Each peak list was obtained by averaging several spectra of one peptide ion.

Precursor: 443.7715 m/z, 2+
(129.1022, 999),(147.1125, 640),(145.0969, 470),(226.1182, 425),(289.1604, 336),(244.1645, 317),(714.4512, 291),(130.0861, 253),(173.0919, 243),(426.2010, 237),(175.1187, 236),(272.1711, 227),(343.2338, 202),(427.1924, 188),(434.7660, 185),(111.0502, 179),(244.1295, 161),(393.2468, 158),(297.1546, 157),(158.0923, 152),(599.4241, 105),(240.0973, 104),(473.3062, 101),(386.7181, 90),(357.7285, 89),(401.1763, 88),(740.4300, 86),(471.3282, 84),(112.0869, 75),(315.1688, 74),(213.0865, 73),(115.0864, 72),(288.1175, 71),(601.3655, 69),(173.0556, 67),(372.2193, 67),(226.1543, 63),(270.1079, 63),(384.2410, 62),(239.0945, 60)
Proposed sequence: TADKKPVK
Est. probability: 99%
Alternatives: none in contention
Modified residues: none
Molecular formula: C39H71N11O12
Theoretical neutral mass: 885.5284 Da
Protein match: Ribonuclease HI (rnhA, P0A7Y4)
Residues: 92-99
Organism: Escherichia coli
Ion assignments:
(129.1022, 999) = y1-H2O,(147.1125, 640) = y1,(145.0969, 470) = a2,(226.1182, 425) = ?,(289.1604, 336) = ?,(244.1645, 317) = ?,(714.4512, 291) = y6,(130.0861, 253) = y1-NH3,(173.0919, 243) = b2,(426.2010, 237) = ?,(175.1187, 236) = ?,(272.1711, 227) = ?,(343.2338, 202) = y3,(427.1924, 188) = ?,(434.7660, 185) = parent-H2O++,(111.0502, 179) = ?,(244.1295, 161) = ?,(393.2468, 158) = y7++,(297.1546, 157) = ?,(158.0923, 152) = ?,(599.4241, 105) = y5,(240.0973, 104) = ?,(473.3062, 101) = ?,(386.7181, 90) = ?,(357.7285, 89) = y6++,(401.1763, 88) = ?,(740.4300, 86) = b7,(471.3282, 84) = y4,(112.0869, 75) = ?,(315.1688, 74) = internal-ADK,(213.0865, 73) = ?,(115.0864, 72) = ?,(288.1175, 71) = b3,(601.3655, 69) = ?,(173.0556, 67) = ?,(372.2193, 67) = internal-DKK,(226.1543, 63) = ?,(270.1079, 63) = b3-H2O,(384.2410, 62) = y7-H2O++,(239.0945, 60) = ?

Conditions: The sample originates from Escherichia coli. Fragmentation used: HCD.